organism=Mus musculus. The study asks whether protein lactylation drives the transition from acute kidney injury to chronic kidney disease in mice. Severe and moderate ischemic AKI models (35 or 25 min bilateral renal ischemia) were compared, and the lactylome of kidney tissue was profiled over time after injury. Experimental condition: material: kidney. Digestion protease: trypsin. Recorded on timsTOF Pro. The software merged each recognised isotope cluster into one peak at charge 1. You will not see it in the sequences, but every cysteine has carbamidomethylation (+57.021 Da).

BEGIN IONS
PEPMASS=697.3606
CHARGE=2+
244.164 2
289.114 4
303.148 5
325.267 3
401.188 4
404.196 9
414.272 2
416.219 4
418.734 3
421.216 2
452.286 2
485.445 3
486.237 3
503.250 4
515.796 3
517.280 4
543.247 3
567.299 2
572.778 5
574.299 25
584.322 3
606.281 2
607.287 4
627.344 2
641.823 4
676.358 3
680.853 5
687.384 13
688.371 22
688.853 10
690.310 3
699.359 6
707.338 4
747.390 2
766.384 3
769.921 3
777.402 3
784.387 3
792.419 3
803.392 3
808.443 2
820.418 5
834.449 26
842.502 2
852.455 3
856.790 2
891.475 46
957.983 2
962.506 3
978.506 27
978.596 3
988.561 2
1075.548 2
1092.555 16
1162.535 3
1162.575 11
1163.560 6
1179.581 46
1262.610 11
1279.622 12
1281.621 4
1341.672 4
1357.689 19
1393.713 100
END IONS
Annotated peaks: 303.148 = y2; 404.196 = y3; 517.280 = y4; 574.299 = y5; 687.384 = y6; 834.449 = y7; 891.475 = y8; 978.506 = y9; 1092.555 = y10; 1179.581 = y11; 416.219 = b4; 503.250 = b5; 707.338 = b7; 820.418 = b8; 1262.610 = y12-H2O; 543.247 = b6-NH3; 690.310 = b7-NH3; 803.392 = b8-NH3; 688.853 = p-NH3 2+; 1393.713 = p; 289.114 = int. SNS
Peptide call: ITSNSGFLGLTFH (prob. 99%)
Modified residues: none
Theoretical neutral mass: 1392.7038 Da
Backbone bonds with an ion: 10 of 12
Precursor neutral mass: 1392.707 Da
Cleavage: one end was not made by the enzyme
Order not shown by the fragments: I1-T2, F12-H13